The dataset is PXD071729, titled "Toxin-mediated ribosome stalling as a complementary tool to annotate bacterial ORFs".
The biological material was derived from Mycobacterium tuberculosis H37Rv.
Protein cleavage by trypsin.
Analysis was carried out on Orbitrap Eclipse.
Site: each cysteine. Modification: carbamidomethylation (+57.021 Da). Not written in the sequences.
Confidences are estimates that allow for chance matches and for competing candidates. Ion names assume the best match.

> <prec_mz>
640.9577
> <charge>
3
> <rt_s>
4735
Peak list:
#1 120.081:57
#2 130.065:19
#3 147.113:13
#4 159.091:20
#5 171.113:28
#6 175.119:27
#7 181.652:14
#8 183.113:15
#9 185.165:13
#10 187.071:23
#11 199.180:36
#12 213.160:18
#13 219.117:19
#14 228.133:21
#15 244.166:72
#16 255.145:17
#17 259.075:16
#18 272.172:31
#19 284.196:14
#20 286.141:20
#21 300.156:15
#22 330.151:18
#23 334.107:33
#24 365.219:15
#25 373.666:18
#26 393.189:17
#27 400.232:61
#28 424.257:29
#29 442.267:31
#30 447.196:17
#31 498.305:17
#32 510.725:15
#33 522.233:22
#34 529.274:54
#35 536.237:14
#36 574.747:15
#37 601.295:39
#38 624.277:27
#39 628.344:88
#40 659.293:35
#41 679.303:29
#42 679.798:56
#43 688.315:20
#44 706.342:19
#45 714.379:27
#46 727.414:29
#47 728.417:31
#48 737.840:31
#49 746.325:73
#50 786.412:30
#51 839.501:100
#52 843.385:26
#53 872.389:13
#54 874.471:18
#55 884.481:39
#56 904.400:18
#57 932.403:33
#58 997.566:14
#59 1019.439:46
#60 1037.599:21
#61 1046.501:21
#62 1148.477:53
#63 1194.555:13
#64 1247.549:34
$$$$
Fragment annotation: 175.119 is y1, 393.189 is y2, 522.233 is y3, 659.293 is y4, 330.151 is y4++, 746.325 is y5, 373.666 is y5++, 932.403 is y6, 1019.439 is y7, 1148.477 is y8, 574.747 is y8++, 1247.549 is y9, 624.277 is y9++, 688.315 is y10++, 737.840 is y11++, 904.400 is y14++, 171.113 is b2, 300.156 is b3, 447.196 is b4, 679.303 is y10-H2O++, 679.798 is y10-NH3++, 872.389 is y14-CH4SO++, 334.107 is int. GEM(ox), 159.091 is imm(W)
Candidate peptides:
* LGEM(ox)VQVESWSHEW(diox)R	0.90
Formula: C83H121N23O28S
Error: +2.1 ppm
Matched intensity: 37%
Source protein: Possible dioxygenase (Rv3161c, O53311)
Residues: 186-200
Protein's organism: Mycobacterium tuberculosis